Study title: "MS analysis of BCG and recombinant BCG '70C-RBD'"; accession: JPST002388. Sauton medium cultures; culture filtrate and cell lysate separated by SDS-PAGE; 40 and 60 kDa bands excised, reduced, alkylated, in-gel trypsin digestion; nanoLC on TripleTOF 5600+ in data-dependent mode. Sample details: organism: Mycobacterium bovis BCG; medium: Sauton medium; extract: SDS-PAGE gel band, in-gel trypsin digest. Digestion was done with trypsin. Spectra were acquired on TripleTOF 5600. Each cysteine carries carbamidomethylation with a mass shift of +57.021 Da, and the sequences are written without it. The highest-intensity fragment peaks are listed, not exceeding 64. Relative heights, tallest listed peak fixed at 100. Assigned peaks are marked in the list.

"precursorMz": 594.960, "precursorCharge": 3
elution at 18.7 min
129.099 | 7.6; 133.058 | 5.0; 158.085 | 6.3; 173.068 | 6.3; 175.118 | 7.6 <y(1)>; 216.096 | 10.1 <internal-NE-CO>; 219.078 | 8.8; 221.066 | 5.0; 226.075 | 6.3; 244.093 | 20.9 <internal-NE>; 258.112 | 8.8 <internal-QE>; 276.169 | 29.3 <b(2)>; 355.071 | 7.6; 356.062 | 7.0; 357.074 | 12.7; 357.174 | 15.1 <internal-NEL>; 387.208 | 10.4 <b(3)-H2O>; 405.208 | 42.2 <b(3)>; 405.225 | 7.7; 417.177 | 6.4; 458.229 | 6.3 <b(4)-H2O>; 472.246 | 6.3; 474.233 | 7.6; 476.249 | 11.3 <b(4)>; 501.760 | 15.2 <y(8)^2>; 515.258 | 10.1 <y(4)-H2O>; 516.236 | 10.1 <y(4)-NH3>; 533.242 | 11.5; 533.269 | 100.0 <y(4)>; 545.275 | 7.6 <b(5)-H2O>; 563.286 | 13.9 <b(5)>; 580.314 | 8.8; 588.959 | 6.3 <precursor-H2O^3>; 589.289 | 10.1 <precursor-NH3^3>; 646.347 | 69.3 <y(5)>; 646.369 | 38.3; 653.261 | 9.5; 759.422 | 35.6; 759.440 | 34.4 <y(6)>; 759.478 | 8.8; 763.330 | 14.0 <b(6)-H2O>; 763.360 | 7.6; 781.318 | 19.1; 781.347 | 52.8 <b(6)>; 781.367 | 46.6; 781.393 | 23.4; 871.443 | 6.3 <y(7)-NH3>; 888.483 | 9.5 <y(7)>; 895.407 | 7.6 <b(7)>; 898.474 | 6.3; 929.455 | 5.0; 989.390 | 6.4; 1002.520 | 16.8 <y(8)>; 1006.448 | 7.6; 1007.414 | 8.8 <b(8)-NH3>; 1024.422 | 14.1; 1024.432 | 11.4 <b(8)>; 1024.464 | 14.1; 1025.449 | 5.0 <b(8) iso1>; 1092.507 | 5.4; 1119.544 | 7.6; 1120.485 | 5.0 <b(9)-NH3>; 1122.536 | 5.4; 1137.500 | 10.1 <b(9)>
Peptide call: KFEASW(diox)NELLQETR
Reliability: 90%
Next best: none close
PTMs: dioxidation on W6
Theoretical neutral mass: 1781.8584 Da
Observed mass: 1781.858 Da